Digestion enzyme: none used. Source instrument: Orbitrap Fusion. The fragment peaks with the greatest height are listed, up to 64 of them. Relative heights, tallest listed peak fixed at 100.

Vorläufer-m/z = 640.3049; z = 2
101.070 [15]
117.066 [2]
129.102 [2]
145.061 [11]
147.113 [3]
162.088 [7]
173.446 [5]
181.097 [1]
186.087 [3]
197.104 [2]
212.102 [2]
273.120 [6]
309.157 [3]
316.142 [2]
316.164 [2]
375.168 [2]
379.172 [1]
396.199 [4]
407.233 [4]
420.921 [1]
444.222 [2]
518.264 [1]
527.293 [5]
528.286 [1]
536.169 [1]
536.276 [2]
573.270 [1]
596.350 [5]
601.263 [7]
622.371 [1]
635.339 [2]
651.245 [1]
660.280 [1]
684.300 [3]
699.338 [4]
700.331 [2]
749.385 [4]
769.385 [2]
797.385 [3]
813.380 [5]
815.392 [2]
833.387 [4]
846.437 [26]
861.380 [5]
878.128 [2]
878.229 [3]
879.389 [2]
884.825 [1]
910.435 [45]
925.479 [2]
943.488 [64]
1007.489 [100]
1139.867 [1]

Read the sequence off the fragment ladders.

Precursor m/z 640.3049, charge 2+, neutral mass 1278.595 Da.

With water plus a proton (19.018) as the starting point, the y ladder from the C-terminus reads:
y1 147.113: +128.095 = K
y3 407.233: +260.120 = a mass that would fit L/I + M(+15.99), or P + Y
y4 536.276: +129.043 = E
y5 699.338: +163.062 = Y
y6 813.380: +114.042 = N
y7 910.435: +97.055 = P
y8 1007.489: +97.054 = P
Final y -> MH+: 272.11 = an unresolved gap

The b series is read from the N-terminus and starts from a proton (1.007):
b2 145.061: +144.054 = a mass that would fit G + S
b3 273.120: +128.059 = Q

Sequence with mass gaps: <gap 144.054>QPPNYE<gap 260.120>K.

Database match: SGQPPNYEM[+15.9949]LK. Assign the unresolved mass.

SG accounts for the 144.054 gap (calc. 144.053).
M[+15.9949]L accounts for the 260.120 gap (calc. 260.119).
Peptide mass: 1278.591 Da (calculated).

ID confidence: 99%
Peaks accounted for:
y1: 147.113
y3: 407.233
y4: 536.276
y5: 699.338
y6: 813.380
y7: 910.435
y8: 1007.489
b2: 145.061
b3: 273.120
y1-18: 129.102
y4-18: 518.264
y5-64: 635.339
y6-64: 749.385
y7-64: 846.437
y8-64: 943.488
a2: 117.066
GQ internal: 186.087
PN internal: 212.102
PPN internal: 309.157
PNY internal: 375.168
PPNYE internal: 601.263
PNYEM[+15.9949] internal: 651.245
imm(Q): 101.070